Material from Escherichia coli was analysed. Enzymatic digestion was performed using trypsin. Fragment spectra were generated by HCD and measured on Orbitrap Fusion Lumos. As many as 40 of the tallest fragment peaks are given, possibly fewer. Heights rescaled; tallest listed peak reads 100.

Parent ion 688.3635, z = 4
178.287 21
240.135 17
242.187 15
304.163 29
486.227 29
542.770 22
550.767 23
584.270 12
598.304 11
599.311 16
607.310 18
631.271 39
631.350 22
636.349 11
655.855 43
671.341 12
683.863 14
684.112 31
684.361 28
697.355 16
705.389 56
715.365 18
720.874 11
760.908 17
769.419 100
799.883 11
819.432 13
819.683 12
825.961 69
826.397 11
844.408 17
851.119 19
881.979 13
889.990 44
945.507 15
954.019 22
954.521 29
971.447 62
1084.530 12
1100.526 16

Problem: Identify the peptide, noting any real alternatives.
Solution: EKSEQLEQQLQVLLLPKDPDDER
Confidence: 0.99
Lower-ranked matches: -

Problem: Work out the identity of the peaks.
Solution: y2+ (304.16) | y5+ (631.27) | y8+ (971.45) | y8++ (486.23) | y9+ (1084.53) | y9++ (542.77) | y10++ (599.31) | y11++ (655.86) | y12++ (705.39) | y13++ (769.42) | y14++ (825.96) | y15++ (889.99) | y16++ (954.02) | y16+++ (636.35) | b6+ (715.37) | b7+ (844.41) | b9+ (1100.53) | b9++ (550.77) | b10++ (607.31) | b11++ (671.34) | b12++ (720.87) | y13-NH3++ (760.91) | y16-NH3++ (945.51) | b2-H2O+ (240.14) | b5-H2O+ (584.27) | b6-H2O+ (697.36) | b7-H2O+ (826.40) | b10-H2O++ (598.30) | b15-NH3++ (881.98) | prec-H2O++++ (683.86) | prec-NH3++++ (684.11) | prec-NH3++++ M+1 (684.36) | y16++ M+1 (954.52)

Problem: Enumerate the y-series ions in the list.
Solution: y2, y5, y8, y9, y10, y11, y12, y13, y14, y15 and y16.

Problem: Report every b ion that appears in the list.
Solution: b6, b7, b9, b10, b11 and b12.

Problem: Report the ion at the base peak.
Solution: The identity of the m/z 769.419 peak is y13++: the last 13 residues (QVLLLPKDPDDER), charge 2+.